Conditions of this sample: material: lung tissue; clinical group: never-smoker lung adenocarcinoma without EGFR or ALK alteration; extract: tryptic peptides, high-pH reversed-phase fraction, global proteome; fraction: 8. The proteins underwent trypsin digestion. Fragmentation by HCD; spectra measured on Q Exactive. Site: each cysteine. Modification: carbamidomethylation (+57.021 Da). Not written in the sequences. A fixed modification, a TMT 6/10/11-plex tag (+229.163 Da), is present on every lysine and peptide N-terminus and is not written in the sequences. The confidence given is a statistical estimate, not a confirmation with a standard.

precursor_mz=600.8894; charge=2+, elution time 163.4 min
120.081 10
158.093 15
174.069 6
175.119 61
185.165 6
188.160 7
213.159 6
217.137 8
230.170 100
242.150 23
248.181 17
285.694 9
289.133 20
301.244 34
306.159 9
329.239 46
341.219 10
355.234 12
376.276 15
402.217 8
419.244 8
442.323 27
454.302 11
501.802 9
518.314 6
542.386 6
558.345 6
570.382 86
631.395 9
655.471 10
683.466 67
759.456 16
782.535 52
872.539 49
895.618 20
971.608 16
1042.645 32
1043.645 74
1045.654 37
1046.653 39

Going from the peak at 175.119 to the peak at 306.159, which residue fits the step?
The observed gap, 131.040, agrees with the residue mass of methionine (M), 131.040.

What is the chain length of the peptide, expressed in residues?
Peptide length = 8 residues.

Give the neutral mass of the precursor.
The neutral mass is 1199.764 Da, from (m/z − 1.00728) × 2.

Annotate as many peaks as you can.
175.119 y1 +R; 306.159 y2 +M; 419.244 y3 +L; 518.314 y4 +V; 631.395 y5 +I; 759.456 y6 +Q; 872.539 y7 +I; 329.239 b1 +V; 442.323 b2 +I; 570.382 b3 +Q; 683.466 b4 +I; 782.535 b5 +V; 895.618 b6 +L; 158.093 y1-NH3; 289.133 y2-NH3; 402.217 y3-NH3; 301.244 a1; 542.386 a3; 655.471 a4; 185.165 IV-CO internal; 213.159 IV internal; 242.150 IQ internal; 341.219 QIV internal; 355.234 IQI internal; 454.302 IQIV internal; 230.170 whole tag

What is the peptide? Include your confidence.
VIQIVLMR
Confidence: confident

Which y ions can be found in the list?
y1, y2, y3, y4, y5, y6 and y7.